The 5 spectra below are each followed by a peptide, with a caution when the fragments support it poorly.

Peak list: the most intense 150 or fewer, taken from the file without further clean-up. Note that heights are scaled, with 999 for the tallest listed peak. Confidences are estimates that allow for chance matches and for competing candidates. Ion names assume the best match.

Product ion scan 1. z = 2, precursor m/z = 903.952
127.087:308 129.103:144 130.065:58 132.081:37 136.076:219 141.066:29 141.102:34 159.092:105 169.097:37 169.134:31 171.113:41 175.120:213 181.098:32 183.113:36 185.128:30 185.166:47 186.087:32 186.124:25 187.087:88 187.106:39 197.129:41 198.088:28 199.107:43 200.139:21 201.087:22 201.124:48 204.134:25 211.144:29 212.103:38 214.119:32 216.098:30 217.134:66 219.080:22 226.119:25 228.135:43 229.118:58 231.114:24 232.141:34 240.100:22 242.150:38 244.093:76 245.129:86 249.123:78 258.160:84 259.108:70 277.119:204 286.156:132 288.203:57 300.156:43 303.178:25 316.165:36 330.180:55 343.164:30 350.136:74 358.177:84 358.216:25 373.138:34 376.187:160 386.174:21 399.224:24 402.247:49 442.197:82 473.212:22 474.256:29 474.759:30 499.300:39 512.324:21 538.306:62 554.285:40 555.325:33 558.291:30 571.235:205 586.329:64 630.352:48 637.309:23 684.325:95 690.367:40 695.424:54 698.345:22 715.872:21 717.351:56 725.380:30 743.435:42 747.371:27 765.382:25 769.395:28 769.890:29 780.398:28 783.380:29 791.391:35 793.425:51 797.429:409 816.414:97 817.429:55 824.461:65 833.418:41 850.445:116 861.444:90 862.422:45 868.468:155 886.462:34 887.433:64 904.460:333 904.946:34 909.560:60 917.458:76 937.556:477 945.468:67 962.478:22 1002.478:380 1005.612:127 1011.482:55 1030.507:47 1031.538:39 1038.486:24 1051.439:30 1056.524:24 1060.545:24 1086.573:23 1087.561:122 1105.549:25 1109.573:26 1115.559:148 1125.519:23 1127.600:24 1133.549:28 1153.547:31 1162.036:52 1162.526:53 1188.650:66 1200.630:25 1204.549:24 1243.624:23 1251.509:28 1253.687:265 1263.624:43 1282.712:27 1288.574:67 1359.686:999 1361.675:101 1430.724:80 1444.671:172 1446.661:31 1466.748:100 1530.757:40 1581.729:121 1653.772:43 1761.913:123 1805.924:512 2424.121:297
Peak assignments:
175.12  y1
249.12  a2
259.11  b2-18
277.12  b2
300.16  IGE internal
316.17  APF internal
358.18  b3-18
358.22  PFI internal
376.19  b3
558.29  y10^2
816.41  y7
817.43  y7 iso1
1002.48  y9
1115.56  y10
1359.69  y12
1430.72  y13
1805.92  prec
Proposed peptide: EFVAPFIGEQSAFAHR as its M+1 isotope - high
Chemical formula: C84H120N22O23; Cleavages seen: 7 of 15; Protein: ATP-grasp domain-containing protein (HWQ14_13495, A0A7H8UFI1); Species: Enterobacter cloacae; Measured neutral mass: 1805.889 Da (M+1 peak); Stretches of unproven order: E1-F2, P5-F6, G8-E9, Q10-H15

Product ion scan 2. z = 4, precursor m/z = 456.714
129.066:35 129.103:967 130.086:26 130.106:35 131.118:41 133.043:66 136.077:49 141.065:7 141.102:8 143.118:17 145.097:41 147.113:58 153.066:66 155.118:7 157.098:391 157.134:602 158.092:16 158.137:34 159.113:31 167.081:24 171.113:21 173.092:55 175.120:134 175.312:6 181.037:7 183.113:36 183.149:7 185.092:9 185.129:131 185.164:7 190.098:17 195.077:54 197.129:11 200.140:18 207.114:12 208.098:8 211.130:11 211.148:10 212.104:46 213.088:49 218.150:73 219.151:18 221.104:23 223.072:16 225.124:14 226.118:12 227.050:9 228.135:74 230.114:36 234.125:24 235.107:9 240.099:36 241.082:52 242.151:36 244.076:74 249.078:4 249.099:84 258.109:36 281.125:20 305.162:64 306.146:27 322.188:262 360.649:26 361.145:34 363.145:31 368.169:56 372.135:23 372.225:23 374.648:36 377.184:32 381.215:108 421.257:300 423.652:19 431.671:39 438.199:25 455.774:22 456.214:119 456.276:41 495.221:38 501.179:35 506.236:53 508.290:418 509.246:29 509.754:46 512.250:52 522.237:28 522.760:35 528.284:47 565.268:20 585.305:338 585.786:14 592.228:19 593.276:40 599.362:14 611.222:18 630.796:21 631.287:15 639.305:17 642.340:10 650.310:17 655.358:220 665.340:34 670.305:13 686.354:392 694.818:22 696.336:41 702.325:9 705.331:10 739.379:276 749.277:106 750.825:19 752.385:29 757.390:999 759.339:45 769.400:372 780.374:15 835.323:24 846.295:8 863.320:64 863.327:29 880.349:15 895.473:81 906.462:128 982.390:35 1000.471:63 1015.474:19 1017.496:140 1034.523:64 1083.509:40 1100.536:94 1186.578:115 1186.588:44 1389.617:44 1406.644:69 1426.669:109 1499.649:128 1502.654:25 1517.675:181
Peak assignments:
129.07  b1
133.04  C(cam) immonium
158.09  y1-17
175.12  y1
211.13  y3^2
242.15  b2
305.16  y2-17
322.19  y2
421.26  y3
508.29  y4
509.25  y8-17^2
655.36  y5
769.40  y6
906.46  y7
1017.50  y8-17
1034.52  y8
1502.65  b12
Proposed peptide: (+57.02)-ALQEC(+57.02)MQHNFSVFR - very low; or ALQEC(+57.02)M(+57.02)QHNFSVFR - very low; or ALQE(+57.02)C(+57.02)MQHNFSVFR - very low
Measured neutral mass: 1822.827 Da

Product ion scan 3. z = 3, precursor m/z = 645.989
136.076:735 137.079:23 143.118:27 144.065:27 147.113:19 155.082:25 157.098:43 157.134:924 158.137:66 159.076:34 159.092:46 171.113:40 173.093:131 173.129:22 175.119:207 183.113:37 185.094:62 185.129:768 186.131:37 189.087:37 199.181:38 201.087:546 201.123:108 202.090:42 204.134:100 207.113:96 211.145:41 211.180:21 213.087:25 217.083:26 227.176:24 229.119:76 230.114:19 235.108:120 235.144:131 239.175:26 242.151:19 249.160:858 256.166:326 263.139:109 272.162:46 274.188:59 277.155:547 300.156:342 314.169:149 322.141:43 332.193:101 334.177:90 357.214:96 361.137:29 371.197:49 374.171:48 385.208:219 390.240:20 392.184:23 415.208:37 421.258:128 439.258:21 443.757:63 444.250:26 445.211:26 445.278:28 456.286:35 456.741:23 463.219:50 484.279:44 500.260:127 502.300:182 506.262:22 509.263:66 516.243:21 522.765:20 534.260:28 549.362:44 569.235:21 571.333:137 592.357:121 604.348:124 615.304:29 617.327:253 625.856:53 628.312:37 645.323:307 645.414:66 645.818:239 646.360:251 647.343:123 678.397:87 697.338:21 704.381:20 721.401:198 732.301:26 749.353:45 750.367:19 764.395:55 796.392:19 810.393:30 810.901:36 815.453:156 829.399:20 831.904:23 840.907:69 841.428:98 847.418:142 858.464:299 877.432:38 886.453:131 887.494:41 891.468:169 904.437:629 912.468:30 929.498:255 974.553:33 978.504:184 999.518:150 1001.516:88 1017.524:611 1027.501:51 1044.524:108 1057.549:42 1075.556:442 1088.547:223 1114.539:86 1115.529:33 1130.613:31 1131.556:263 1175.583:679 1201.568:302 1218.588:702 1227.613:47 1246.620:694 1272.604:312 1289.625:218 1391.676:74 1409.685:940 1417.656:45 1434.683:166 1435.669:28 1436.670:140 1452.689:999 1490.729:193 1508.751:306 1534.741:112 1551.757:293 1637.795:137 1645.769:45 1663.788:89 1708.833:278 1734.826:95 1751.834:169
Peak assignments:
136.08  Y immonium
137.08  Y immonium iso1
157.13  a2
158.14  a2 iso1
159.08  AS internal
173.09  AE-28 internal
175.12  y1
185.13  b2
186.13  b2 iso1
201.09  AE internal
201.12  EV-28 internal
202.09  AE internal iso1
207.11  YA-28 internal
229.12  EV internal
235.11  YA internal
235.14  VY-28 internal
256.17  b3
263.14  VY internal
274.19  y2
300.16  AEV internal
314.17  LAE internal
322.14  YAS internal
334.18  VYA internal
357.21  a4
361.14  ASSD internal
374.17  EVY-18 internal
385.21  b4
392.18  EVY internal
421.26  y3
456.29  a5
456.74  y7-17^2
463.22  AEVY internal
484.28  b5
522.77  y8^2
592.36  y4
721.40  y5
749.35  b14-18^2
840.91  y14^2
841.43  y6-17
858.46  y6
912.47  y7-17
929.50  y7
1027.50  y8-17
1044.52  y8
1114.54  y9-17
1115.53  y9-17 iso1
1131.56  y9
1201.57  y10-17
1218.59  y10
1272.60  y11-17
1289.63  y11
1434.68  y12-18
1435.67  y12-18 iso1
1452.69  y12
1534.74  y13-17
1551.76  y13
1663.79  y14-17
1734.83  y15-17
1751.83  y15
Proposed peptide: ALAEVYASSDAHEK(+43.01)FVR - fairly high
Chemical formula: C85H130N24O28; Cleavages seen: 15 of 16; Measured neutral mass: 1934.945 Da; Stretches of unproven order: A1-L2

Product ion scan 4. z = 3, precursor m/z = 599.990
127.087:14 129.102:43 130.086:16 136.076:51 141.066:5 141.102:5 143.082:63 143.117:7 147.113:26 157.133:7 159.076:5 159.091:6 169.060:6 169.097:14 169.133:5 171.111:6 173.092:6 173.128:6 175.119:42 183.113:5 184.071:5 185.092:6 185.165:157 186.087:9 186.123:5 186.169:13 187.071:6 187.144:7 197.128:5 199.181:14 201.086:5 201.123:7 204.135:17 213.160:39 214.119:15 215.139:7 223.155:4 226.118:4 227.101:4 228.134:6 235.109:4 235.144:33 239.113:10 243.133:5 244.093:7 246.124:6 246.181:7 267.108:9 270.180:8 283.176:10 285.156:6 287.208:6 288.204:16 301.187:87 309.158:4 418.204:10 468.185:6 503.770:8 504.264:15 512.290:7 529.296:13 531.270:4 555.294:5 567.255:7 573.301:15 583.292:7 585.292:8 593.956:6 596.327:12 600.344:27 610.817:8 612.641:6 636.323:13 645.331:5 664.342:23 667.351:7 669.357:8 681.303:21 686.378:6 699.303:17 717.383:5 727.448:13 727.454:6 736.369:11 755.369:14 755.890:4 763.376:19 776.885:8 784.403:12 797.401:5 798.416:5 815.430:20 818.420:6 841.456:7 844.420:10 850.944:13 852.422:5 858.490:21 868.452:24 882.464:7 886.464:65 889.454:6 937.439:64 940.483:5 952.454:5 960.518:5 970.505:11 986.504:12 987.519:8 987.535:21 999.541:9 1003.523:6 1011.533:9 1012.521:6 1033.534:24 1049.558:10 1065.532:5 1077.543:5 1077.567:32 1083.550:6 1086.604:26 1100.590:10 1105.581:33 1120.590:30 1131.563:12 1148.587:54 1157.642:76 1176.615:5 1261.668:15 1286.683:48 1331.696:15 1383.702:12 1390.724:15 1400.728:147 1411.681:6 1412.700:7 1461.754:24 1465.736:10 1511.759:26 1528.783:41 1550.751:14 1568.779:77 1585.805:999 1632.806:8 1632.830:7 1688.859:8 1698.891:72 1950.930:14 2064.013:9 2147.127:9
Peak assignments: none made
Proposed peptide: none found
Measured neutral mass: 1796.948 Da

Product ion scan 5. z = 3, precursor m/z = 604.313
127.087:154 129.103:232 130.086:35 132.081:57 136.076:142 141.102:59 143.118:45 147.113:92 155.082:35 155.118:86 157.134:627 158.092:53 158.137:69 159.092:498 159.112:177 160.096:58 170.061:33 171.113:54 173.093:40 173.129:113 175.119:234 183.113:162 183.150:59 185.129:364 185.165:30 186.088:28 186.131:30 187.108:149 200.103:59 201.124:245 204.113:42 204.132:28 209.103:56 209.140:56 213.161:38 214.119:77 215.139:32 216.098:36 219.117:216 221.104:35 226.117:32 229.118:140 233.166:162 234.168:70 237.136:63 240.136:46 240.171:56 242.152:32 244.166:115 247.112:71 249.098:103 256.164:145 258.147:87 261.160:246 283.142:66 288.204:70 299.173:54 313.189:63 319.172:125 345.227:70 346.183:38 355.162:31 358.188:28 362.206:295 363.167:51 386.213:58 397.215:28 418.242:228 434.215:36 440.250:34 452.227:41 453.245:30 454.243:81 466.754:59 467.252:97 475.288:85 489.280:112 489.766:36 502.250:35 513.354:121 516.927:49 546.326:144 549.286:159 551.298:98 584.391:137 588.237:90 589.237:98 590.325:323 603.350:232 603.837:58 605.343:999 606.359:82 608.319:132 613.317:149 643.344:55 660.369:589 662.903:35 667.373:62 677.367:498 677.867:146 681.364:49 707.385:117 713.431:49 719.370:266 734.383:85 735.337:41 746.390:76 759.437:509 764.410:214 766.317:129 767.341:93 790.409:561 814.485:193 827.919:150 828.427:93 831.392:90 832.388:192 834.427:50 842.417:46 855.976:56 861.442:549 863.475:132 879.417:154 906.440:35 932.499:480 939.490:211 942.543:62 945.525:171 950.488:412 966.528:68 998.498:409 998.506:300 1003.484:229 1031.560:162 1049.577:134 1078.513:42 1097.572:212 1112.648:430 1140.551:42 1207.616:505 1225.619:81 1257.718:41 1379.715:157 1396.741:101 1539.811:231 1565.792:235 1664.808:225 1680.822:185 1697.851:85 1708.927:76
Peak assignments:
158.09  y1-17
159.09  W immonium
160.10  W immonium iso1
175.12  y1
201.12  a2
229.12  b2
240.14  AVS-18 internal
258.15  AVS internal
319.17  y3
418.24  y4
489.28  y5
549.29  y11^2
590.33  y6
613.32  y12^2
719.37  y7
790.41  y8
861.44  y9
950.49  b7
998.50  y10
1097.57  y11
1207.62  y12-18
1225.62  y12
1379.72  y13-17
1396.74  y13
1565.79  y14-17
1680.82  y15-17
1697.85  y15
Proposed peptide: LDWK(+43.01)QVHAAETAVSGR - low; or (+43.01)-LDWKQVHAAETAVSGR - very low
Measured neutral mass: 1809.917 Da

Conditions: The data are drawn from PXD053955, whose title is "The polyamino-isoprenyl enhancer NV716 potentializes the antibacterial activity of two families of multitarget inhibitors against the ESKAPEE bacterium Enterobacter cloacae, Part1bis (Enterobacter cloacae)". The sample was obtained from Enterobacter cloacae. Cleavage enzyme: trypsin. Acquired on Q Exactive Plus. Fragment peaks have been charge-reduced to 1+ wherever their charge could be determined.